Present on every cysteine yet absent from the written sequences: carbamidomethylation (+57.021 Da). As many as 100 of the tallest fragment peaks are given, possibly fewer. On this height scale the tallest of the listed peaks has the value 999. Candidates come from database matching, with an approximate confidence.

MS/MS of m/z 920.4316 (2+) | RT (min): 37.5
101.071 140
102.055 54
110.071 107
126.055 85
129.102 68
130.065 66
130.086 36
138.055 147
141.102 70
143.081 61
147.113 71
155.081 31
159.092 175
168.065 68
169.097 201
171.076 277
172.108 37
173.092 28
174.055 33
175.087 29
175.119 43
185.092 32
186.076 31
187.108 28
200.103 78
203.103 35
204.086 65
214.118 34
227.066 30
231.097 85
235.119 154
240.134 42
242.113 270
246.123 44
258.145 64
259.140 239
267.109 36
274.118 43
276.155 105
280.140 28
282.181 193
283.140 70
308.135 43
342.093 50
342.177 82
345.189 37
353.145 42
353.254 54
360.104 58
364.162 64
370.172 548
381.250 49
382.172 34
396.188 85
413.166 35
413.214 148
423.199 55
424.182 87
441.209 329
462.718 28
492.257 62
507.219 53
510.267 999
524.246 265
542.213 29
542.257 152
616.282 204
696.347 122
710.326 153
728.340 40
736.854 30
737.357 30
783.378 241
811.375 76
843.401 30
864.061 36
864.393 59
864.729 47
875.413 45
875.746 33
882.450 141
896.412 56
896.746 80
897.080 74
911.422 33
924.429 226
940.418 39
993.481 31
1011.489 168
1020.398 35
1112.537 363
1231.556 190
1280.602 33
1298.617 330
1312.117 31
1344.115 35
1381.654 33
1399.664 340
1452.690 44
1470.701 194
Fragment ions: {"y1": 147.113, "y2": 276.155, "y3": 413.214, "y4": 510.267, "y5": 696.347, "y6": 783.378, "y7": 882.450, "y8": 1011.489, "y9": 1112.537, "y10": 1298.617, "y11": 1399.664, "y12": 1470.701, "b2": 171.076, "b3": 242.113, "b4": 370.172, "b5": 441.209, "b6": 542.257, "b7": 728.340, "y1-H2O": 129.102, "y1-NH3": 130.086, "y2-H2O": 258.145, "y3-NH3": 396.188, "y4-H2O": 492.257, "y8-H2O": 993.481, "y10-H2O": 1280.602, "y11-H2O": 1381.654, "y12-H2O": 1452.690, "b4-NH3": 353.145, "b5-H2O": 423.199, "b5-NH3": 424.182, "b6-H2O": 524.246, "b7-H2O": 710.326, "b8-H2O": 811.375, "b9-H2O": 940.418, "a2": 143.081, "a3": 214.118, "a4": 342.177, "int AT-H2O": 155.081, "int VS-H2O": 169.097, "int AQ-CO": 172.108, "int AT": 173.092, "int VS": 187.108, "int AQ": 200.103, "int TE-CO": 203.103, "int TE": 231.097, "int PH": 235.119, "int SW-CO": 246.123, "int HE": 267.109, "int SW": 274.118, "int PHE": 364.162, "Q immonium": 101.071, "E immonium": 102.055, "H immonium": 110.071, "W immonium": 159.092}
Candidates:
1. [+26.0157]-SGAQATWTEVSWPHEK - fairly high
Calculated monoisotopic mass: 1838.8588 Da | Precursor error: -5.5 ppm | Cleavages seen: 14 of 15 | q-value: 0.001 | Measured neutral mass: 1838.849 Da | Order not shown by the fragments: S1-G2

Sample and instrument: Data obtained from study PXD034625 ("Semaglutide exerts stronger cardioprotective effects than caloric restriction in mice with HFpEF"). The sample material stems from Mus musculus. Experimental condition: material: blood plasma. The proteins were cleaved with trypsin. Method used for fragmentation: HCD.